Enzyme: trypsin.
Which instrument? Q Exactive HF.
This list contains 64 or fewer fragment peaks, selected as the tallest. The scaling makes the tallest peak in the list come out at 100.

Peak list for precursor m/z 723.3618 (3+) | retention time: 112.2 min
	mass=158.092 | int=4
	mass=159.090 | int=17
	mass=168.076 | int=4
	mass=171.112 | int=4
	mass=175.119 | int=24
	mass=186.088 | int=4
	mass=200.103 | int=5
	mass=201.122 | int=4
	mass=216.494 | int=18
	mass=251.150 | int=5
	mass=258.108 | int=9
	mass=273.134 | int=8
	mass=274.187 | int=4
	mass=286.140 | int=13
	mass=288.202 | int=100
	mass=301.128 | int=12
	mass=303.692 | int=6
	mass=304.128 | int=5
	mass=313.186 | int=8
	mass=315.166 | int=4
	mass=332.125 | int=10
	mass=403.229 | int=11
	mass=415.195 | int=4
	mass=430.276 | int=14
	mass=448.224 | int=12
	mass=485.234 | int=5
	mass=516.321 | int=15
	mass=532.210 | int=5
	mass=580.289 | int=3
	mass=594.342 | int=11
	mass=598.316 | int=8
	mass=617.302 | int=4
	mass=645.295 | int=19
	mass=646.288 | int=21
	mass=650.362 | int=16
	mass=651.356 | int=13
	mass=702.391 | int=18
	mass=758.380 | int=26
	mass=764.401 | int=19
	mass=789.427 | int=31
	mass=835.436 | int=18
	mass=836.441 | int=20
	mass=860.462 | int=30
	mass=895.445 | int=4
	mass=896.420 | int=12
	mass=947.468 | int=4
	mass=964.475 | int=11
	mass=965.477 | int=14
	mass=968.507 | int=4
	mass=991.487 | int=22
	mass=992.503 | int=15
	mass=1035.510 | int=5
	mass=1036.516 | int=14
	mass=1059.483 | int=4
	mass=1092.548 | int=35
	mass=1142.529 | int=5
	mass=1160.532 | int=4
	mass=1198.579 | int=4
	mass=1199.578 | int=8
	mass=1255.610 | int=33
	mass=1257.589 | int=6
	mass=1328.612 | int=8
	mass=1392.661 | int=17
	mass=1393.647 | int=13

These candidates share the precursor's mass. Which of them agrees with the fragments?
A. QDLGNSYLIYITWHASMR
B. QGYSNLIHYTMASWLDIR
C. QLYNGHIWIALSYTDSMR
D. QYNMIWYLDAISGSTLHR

Answer: B

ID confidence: good, 90%
Annotation:
m/z 158.092: a(2)
m/z 159.090: immonium W
m/z 168.076: b(2)-H2O
m/z 175.119: y(1)
m/z 186.088: b(2)
m/z 251.150: int IH
m/z 273.134: int HY-CO
m/z 288.202: y(2)
m/z 301.128: int HY
m/z 315.166: int SNL
m/z 332.125: b(3)-NH3
m/z 403.229: y(3)
m/z 415.195: int WLD
m/z 448.224: b(8)-H2O^2+
m/z 532.210: b(5)-H2O
m/z 645.295: b(6)-H2O
m/z 646.288: b(6)-NH3
m/z 702.391: y(5)
m/z 758.380: b(7)-H2O
m/z 789.427: y(6)
m/z 860.462: y(7)
m/z 895.445: b(8)-H2O
m/z 896.420: b(8)-NH3
m/z 1059.483: b(9)-NH3
m/z 1092.548: y(9)
m/z 1160.532: b(10)-NH3
m/z 1255.610: y(10)
m/z 1392.661: y(11)